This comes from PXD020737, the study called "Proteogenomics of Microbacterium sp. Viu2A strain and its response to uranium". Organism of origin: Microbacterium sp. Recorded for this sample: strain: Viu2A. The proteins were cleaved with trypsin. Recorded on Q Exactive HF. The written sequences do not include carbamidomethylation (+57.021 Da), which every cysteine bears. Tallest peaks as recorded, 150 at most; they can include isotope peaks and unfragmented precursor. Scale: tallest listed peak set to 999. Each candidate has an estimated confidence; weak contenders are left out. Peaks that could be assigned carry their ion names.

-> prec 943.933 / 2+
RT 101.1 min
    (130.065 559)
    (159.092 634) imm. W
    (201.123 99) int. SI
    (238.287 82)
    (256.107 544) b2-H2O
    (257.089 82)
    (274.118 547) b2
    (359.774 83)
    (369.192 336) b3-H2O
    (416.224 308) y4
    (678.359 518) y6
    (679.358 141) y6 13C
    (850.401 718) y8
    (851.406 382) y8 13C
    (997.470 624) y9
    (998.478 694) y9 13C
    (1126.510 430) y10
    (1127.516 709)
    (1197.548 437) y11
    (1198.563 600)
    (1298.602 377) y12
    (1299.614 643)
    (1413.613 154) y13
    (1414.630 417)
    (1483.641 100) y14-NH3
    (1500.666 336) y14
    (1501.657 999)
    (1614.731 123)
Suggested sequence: WSISDTAEFGDYVSGPR
Certainty: 0.99
Alternatives: -
Modified residues: none; Formula: C84H119N21O29; Theoretical neutral mass: 1885.8483 Da; Explained intensity: 63%; Measured neutral mass: 1885.851 Da